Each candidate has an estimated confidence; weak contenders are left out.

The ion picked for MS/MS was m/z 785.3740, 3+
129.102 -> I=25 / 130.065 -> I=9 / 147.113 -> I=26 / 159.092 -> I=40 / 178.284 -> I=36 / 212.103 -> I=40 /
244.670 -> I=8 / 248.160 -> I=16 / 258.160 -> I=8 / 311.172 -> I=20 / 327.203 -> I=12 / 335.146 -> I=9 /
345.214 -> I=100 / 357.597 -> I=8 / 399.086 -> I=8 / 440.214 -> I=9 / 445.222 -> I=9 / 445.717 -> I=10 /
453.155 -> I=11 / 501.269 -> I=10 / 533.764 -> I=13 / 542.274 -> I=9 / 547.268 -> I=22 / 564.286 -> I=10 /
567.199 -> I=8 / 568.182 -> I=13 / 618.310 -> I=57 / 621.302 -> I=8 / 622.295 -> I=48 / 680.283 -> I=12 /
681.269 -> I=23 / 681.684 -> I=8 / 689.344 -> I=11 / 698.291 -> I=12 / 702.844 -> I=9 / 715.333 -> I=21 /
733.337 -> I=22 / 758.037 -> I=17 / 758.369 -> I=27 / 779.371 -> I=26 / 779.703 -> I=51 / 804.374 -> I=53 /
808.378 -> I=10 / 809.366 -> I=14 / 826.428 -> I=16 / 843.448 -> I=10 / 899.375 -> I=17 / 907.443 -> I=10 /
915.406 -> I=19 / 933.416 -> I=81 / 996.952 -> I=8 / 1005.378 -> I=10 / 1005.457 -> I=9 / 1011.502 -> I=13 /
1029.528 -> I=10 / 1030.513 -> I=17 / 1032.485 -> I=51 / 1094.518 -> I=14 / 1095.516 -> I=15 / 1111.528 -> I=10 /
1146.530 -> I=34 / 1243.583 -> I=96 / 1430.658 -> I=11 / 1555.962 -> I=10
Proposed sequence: QGM[+15.9949]HDLKVWPNVEADGSEPTK
Certainty: 99%
Monoisotopic mass: 2353.1009 Da | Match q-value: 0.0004 | Observed mass: 2353.100 Da
Fragment matches:
147.113: y1 +K
248.160: y2 +T
345.214: y3 +P
618.310: y6 +GSE
733.337: y7 +D
804.374: y8 +A
933.416: y9 +E
1032.485: y10 +V
1146.530: y11 +N
1243.583: y12 +P
622.295: y12++
715.333: y13++ +W
1011.502: y18++
698.291: b6
1111.528: b9 +KVW
1005.457: b18++
129.102: y1-H2O
327.203: y3-H2O
915.406: y9-H2O
453.155: b4-NH3
567.199: b5-H2O
568.182: b5-NH3
680.283: b6-H2O
681.269: b6-NH3
808.378: b7-H2O
809.366: b7-NH3
907.443: b8-H2O
1094.518: b9-NH3
547.268: b9-H2O++
702.844: b12-NH3++
779.371: prec-H2O+++
779.703: prec-NH3+++
212.103: int(PN)
311.172: int(PNV)
440.214: int(PNVE)
159.092: imm W
1095.516: b9-NH3 M+1

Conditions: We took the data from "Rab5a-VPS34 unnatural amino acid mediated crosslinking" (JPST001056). The sample was obtained from Homo sapiens. Experimental condition: material: SDS-PAGE gel band of crosslinked product (~126 kDa); treatment: crosslinking with Rab5a(Q79L)-GTP carrying BrCO6K at position 84; crosslinking partner: VPS34 complex II. Protease for the digest: trypsin. Mass spectrometer used: Orbitrap Fusion Lumos.